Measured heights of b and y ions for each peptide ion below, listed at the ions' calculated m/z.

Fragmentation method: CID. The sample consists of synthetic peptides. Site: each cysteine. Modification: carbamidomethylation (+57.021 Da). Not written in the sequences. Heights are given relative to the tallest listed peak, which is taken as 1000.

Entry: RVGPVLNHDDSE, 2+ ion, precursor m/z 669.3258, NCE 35
'235.092': 20 y2+
'256.177': 20 b2+
'313.198': 10 b3+
'350.119': 20 y3+
'415.170': 20 y7++
'437.256': 60 b8++
'465.146': 20 y4+
'494.770': 450 b9++
'509.319': 150 b5+
'552.283': 1000 b10++
'595.799': 520 b11++
'602.205': 160 y5+
'622.404': 290 b6+
'716.248': 130 y6+
'736.446': 280 b7+
'829.332': 80 y7+
'873.505': 180 b8+
'988.532': 30 b9+
'1025.453': 20 y9+
'1082.475': 40 y10+
'1103.559': 20 b10+

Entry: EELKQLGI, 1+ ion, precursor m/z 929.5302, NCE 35
'372.177': 70 b3+
'430.266': 110 y4+
'500.271': 160 b4+
'558.361': 280 y5+
'628.330': 410 b5+
'671.445': 340 y6+
'741.414': 1000 b6+
'798.436': 710 b7+
'800.488': 20 y7+

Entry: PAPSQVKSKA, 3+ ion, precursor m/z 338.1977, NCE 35
'169.097': 140 b2+
'305.182': 20 y3+
'374.222': 10 y7++
'422.748': 1000 y8++
'433.277': 20 y4+
'458.267': 180 y9++
'462.269': 20 b9++
'532.345': 10 y5+

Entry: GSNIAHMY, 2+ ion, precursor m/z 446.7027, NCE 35
'145.061': 30 b2+
'182.081': 90 y1+
'259.104': 100 b3+
'313.122': 50 y2+
'356.166': 20 b7++
'372.188': 440 b4+
'374.676': 210 y6++
'418.192': 40 y7++
'521.218': 1000 y4+
'580.284': 60 b6+
'634.302': 160 y5+
'711.324': 130 b7+
'748.345': 140 y6+